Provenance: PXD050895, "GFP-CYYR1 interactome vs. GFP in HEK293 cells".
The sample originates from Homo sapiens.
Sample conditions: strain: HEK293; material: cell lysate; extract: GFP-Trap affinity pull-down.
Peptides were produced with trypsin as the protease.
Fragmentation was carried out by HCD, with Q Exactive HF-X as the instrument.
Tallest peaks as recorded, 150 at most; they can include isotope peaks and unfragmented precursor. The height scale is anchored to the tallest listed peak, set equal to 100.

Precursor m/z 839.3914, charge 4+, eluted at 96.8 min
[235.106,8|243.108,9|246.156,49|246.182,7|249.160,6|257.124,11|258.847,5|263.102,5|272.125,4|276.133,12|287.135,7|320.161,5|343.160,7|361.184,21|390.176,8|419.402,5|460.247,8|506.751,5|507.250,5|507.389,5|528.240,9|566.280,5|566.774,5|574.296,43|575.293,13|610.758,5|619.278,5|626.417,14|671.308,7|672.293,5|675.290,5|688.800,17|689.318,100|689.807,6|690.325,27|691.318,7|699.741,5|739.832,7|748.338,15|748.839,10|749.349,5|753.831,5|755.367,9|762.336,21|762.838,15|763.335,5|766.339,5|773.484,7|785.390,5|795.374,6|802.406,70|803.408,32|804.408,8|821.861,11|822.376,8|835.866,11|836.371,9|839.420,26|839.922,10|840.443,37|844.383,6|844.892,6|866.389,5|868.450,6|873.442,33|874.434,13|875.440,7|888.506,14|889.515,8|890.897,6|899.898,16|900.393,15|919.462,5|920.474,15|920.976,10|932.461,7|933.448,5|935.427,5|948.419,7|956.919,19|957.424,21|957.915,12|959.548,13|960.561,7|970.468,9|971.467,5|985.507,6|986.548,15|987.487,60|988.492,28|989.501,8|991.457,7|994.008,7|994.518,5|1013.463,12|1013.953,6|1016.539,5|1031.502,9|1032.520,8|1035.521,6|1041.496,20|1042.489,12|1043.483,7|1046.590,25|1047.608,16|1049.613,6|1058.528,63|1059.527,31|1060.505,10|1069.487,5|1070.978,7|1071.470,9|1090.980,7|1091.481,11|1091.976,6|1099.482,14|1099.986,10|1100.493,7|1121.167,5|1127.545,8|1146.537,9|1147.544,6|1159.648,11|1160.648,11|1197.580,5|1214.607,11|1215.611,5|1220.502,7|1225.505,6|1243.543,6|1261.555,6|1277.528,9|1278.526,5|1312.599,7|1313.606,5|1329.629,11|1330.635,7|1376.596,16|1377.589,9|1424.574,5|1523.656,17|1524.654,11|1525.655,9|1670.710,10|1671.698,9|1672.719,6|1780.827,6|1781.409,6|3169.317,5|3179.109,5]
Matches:
1) VGPDTERIYDDDFFQNLDGVANALDNVDAR | 0.99
Mods: none | Chemical formula: C144H216N40O53 | Explained intensity: 63% | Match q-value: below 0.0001 | Species: Homo sapiens | Precursor neutral mass: 3353.536 Da | Residues the ladder does not order: V1-R7, A29-R30
Identified fragments: 235.106 int. DF-CO | 243.108 int. QN | 246.156 y2 | 257.124 int. ANA | 263.102 int. DF | 272.125 int. DGV | 276.133 int. FQ | 343.160 int. NLD | 361.184 y3 | 390.176 int. FQN | 460.247 y4 | 507.250 b9-H2O²⁺ | 574.296 y5 | 671.308 y6-H2O | 672.293 y6-NH3 | 688.800 b12²⁺ | 689.318 y6 | 690.325 y6 iso1 | 753.831 b13-NH3²⁺ | 755.367 b7 | 762.336 b13²⁺ | 762.838 b13²⁺ iso1 | 763.335 b13²⁺ iso2 | 785.390 y7-NH3 | 802.406 y7 | 803.408 y7 iso1 | 804.408 y7 iso2 | 835.866 b14²⁺ | 836.371 b14²⁺ iso1 | 868.450 b8 | 873.442 y8 | 890.897 b15-H2O²⁺ | 899.898 b15²⁺ | 900.393 b15²⁺ iso1 | 948.419 b16-NH3²⁺ | 956.919 b16²⁺ | 957.424 b16²⁺ iso1 | 970.468 y9-NH3 | 971.467 y9-NH3 iso1 | 987.487 y9 | 988.492 y9 iso1 | 989.501 y9 iso2 | 1013.463 b17²⁺ | 1031.502 b9 | 1041.496 y10-NH3 | 1058.528 y10 | 1059.527 y10 iso1 | 1070.978 b18²⁺ | 1071.470 b18²⁺ iso1 | 1090.980 b19-NH3²⁺ | 1091.481 b19-NH3²⁺ iso1 | 1091.976 b19-NH3²⁺ iso2 | 1099.482 b19²⁺ | 1099.986 b19²⁺ iso1 | 1100.493 b19²⁺ iso2 | 1146.537 b10 | 1147.544 b10 iso1 | 1197.580 y12-NH3 | 1214.607 y12 | 1215.611 y12 iso1 | 1243.543 b11-H2O | 1261.555 b11 | 1312.599 y13-NH3 | 1313.606 y13-NH3 iso1 | 1329.629 y13 | 1330.635 y13 iso1 | 1376.596 b12 | 1377.589 b12 iso1 | 1523.656 b13 | 1524.654 b13 iso1 | 1525.655 b13 iso2 | 1670.710 b14